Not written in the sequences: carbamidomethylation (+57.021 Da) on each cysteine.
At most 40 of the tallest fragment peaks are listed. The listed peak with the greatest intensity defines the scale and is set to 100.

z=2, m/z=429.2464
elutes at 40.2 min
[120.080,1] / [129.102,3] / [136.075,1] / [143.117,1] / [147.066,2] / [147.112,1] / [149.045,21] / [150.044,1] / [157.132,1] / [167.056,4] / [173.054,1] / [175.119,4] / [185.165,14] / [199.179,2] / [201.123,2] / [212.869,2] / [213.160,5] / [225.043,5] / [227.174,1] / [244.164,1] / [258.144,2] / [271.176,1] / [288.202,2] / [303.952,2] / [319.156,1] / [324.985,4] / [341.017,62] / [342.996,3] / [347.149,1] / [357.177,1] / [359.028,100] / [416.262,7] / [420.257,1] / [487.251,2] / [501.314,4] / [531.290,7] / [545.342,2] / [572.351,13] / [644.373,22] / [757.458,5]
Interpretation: GN[Deamidated]LANVIR
Confidence in the match: 0.80
Measured neutral mass: 856.478 Da
Annotation:
173.054  b2
175.119  y1
258.144  a3
271.176  y2-NH3
288.202  y2
357.177  b4
501.314  y4
572.351  y5

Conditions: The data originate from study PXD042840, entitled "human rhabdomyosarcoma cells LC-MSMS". Sample origin: Homo sapiens. Recorded for this sample: strain: RD cell line; EV-A71 strain H; material: cells; medium: DMEM with 2% FBS; treatment: EV-A71 infection + vehicle (PBS); dose: MOI 0.01; time: 24 h. The protein sample was treated with trypsin for digestion. Instrument: Q Exactive HF; fragmentation: HCD.